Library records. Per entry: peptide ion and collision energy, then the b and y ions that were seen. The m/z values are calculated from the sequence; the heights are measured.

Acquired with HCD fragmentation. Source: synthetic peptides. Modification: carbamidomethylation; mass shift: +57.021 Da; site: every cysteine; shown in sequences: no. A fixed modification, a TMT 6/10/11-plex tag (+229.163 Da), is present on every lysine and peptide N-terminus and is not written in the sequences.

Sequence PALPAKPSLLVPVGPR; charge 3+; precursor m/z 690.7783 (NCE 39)
m/z: 175.119; Int: 15 "y1" | m/z: 272.172; Int: 5 "y2" | m/z: 327.223; Int: 6 "b1" | m/z: 329.193; Int: 8 "y3" | m/z: 398.260; Int: 85 "b2" | m/z: 428.262; Int: 3 "y4" |
m/z: 511.344; Int: 75 "b3" | m/z: 518.850; Int: 43 "b6²⁺" | m/z: 525.314; Int: 35 "y5" | m/z: 608.397; Int: 3 "b4" | m/z: 610.892; Int: 17 "b8²⁺" | m/z: 624.383; Int: 11 "y6" |
m/z: 667.434; Int: 33 "b9²⁺" | m/z: 679.434; Int: 10 "b5" | m/z: 696.450; Int: 19 "y11²⁺" | m/z: 723.976; Int: 39 "b10²⁺" | m/z: 731.969; Int: 5 "y12²⁺" | m/z: 737.467; Int: 12 "y7" |
m/z: 773.510; Int: 23 "b11²⁺" | m/z: 780.495; Int: 69 "y13²⁺" | m/z: 822.037; Int: 1 "b12²⁺" | m/z: 837.037; Int: 10 "y14²⁺" | m/z: 850.551; Int: 9 "y8" | m/z: 871.571; Int: 2 "b13²⁺" |
m/z: 872.556; Int: 3 "y15²⁺" | m/z: 937.583; Int: 13 "y9" | m/z: 948.608; Int: 3 "b15²⁺" | m/z: 1034.636; Int: 100 "y10" | m/z: 1391.894; Int: 5 "y11" | m/z: 1462.931; Int: 5 "y12" |
m/z: 1559.984; Int: 25 "y13" | m/z: 1744.105; Int: 2 "y15"

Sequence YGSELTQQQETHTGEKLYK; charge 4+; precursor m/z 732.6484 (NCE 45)
m/z: 376.276; Int: 28 "y1" | m/z: 393.234; Int: 12 "b1" | m/z: 450.255; Int: 10 "b2" | m/z: 505.344; Int: 5 "y4²⁺" | m/z: 537.287; Int: 25 "b3" | m/z: 539.339; Int: 14 "y2" |
m/z: 598.376; Int: 8 "y6²⁺" | m/z: 648.900; Int: 14 "y7²⁺" | m/z: 652.423; Int: 11 "y3" | m/z: 666.330; Int: 100 "b4" | m/z: 717.429; Int: 5 "y8²⁺" | m/z: 767.953; Int: 3 "y9²⁺" |
m/z: 779.414; Int: 38 "b5" | m/z: 832.475; Int: 3 "y10²⁺" | m/z: 880.461; Int: 18 "b6" | m/z: 1008.520; Int: 10 "b7" | m/z: 1136.578; Int: 3 "b8" | m/z: 1195.745; Int: 3 "y6" |
m/z: 1296.793; Int: 3 "y7"

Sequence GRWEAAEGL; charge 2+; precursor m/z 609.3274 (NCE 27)
m/z: 132.102; Int: 9 "y1" | m/z: 189.123; Int: 19 "y2" | m/z: 318.166; Int: 4 "y3" | m/z: 379.711; Int: 24 "b4²⁺" | m/z: 389.203; Int: 3 "y4" | m/z: 415.230; Int: 7 "b5²⁺" |
m/z: 443.293; Int: 4 "b2" | m/z: 450.748; Int: 13 "b6²⁺" | m/z: 460.240; Int: 2 "y5" | m/z: 515.269; Int: 100 "b7²⁺" | m/z: 543.780; Int: 27 "b8²⁺" | m/z: 758.415; Int: 3 "b4" |
m/z: 829.452; Int: 3 "b5" | m/z: 900.489; Int: 5 "b6" | m/z: 1029.531; Int: 6 "b7"

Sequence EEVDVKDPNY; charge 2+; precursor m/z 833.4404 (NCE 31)
m/z: 359.213; Int: 5 "b1" | m/z: 393.177; Int: 3 "y3" | m/z: 488.255; Int: 7 "b2" | m/z: 579.842; Int: 6 "b6²⁺" | m/z: 587.324; Int: 4 "b3" | m/z: 637.356; Int: 100 "b7²⁺" |
m/z: 685.882; Int: 1 "b8²⁺" | m/z: 702.351; Int: 19 "b4" | m/z: 742.904; Int: 10 "b9²⁺" | m/z: 801.419; Int: 7 "b5" | m/z: 865.462; Int: 4 "y5" | m/z: 964.530; Int: 8 "y6" |
m/z: 1079.557; Int: 3 "y7" | m/z: 1158.677; Int: 1 "b6" | m/z: 1178.625; Int: 3 "y8" | m/z: 1273.704; Int: 4 "b7" | m/z: 1307.668; Int: 3 "y9"

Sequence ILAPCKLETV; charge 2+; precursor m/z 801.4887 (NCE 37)
m/z: 219.134; Int: 2 "y2" | m/z: 343.254; Int: 100 "b1" | m/z: 456.338; Int: 81 "b2" | m/z: 527.375; Int: 72 "b3" | m/z: 538.305; Int: 3 "y7²⁺" | m/z: 571.362; Int: 19 "b6²⁺" |
m/z: 627.904; Int: 15 "b7²⁺" | m/z: 692.425; Int: 35 "b8²⁺" | m/z: 742.949; Int: 10 "b9²⁺" | m/z: 784.459; Int: 3 "b5" | m/z: 818.518; Int: 6 "y5" | m/z: 978.549; Int: 3 "y6" |
m/z: 1075.602; Int: 51 "y7" | m/z: 1146.639; Int: 21 "y8" | m/z: 1259.723; Int: 18 "y9"

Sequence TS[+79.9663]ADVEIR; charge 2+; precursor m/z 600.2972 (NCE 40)
m/z: 175.119; Int: 76 "y1" | m/z: 288.203; Int: 100 "y2" | m/z: 331.218; Int: 15 "b1" | m/z: 417.246; Int: 4 "y3" | m/z: 498.216; Int: 5 "b2" | m/z: 516.314; Int: 60 "y4" |
m/z: 631.341; Int: 3 "y5" | m/z: 684.280; Int: 12 "b4" | m/z: 702.378; Int: 10 "y6" | m/z: 783.349; Int: 5 "b5" | m/z: 912.391; Int: 6 "b6"

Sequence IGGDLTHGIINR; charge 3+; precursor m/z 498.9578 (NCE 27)
m/z: 355.209; Int: 75 "y6²⁺" | m/z: 402.246; Int: 12 "y3" | m/z: 462.275; Int: 38 "y8²⁺" | m/z: 490.772; Int: 25 "b8²⁺" | m/z: 515.330; Int: 12 "y4" | m/z: 572.352; Int: 100 "y5" |
m/z: 685.408; Int: 12 "b5" | m/z: 709.410; Int: 12 "y6" | m/z: 786.456; Int: 25 "b6"

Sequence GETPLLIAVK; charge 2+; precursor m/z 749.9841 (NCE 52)
m/z: 287.192; Int: 49 "b1" | m/z: 376.276; Int: 41 "y1" | m/z: 416.234; Int: 100 "b2" | m/z: 475.344; Int: 13 "y2" | m/z: 517.282; Int: 63 "b3" | m/z: 546.381; Int: 16 "y3" |
m/z: 614.335; Int: 8 "b4" | m/z: 659.465; Int: 5 "y4" | m/z: 727.419; Int: 42 "b5" | m/z: 772.549; Int: 3 "y5" | m/z: 840.503; Int: 15 "b6" | m/z: 953.587; Int: 3 "b7"

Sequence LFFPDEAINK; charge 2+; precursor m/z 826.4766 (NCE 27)
m/z: 343.254; Int: 51 "b1" | m/z: 376.276; Int: 18 "y1" | m/z: 490.319; Int: 80 "y2" | m/z: 508.285; Int: 5 "y7²⁺" | m/z: 581.819; Int: 5 "y8²⁺" | m/z: 603.403; Int: 10 "y3" |
m/z: 637.391; Int: 100 "b3" | m/z: 674.440; Int: 15 "y4" | m/z: 803.482; Int: 51 "y5" | m/z: 849.471; Int: 41 "b5" | m/z: 978.513; Int: 10 "b6" | m/z: 1015.562; Int: 91 "y7" |
m/z: 1049.551; Int: 5 "b7" | m/z: 1162.631; Int: 35 "y8" | m/z: 1276.677; Int: 9 "b9" | m/z: 1309.699; Int: 27 "y9"

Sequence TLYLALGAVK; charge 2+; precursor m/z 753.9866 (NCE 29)
m/z: 331.218; Int: 42 "b1" | m/z: 376.276; Int: 67 "y1" | m/z: 444.302; Int: 48 "b2" | m/z: 475.344; Int: 29 "y2" | m/z: 546.381; Int: 23 "y3" | m/z: 603.403; Int: 100 "y4" |
m/z: 607.365; Int: 69 "b3" | m/z: 716.487; Int: 64 "y5" | m/z: 720.449; Int: 70 "b4" | m/z: 787.524; Int: 78 "y6" | m/z: 791.486; Int: 82 "b5" | m/z: 900.608; Int: 49 "y7" |
m/z: 904.570; Int: 62 "b6" | m/z: 961.592; Int: 26 "b7" | m/z: 1032.629; Int: 38 "b8" | m/z: 1063.671; Int: 46 "y8" | m/z: 1131.698; Int: 25 "b9" | m/z: 1176.755; Int: 30 "y9"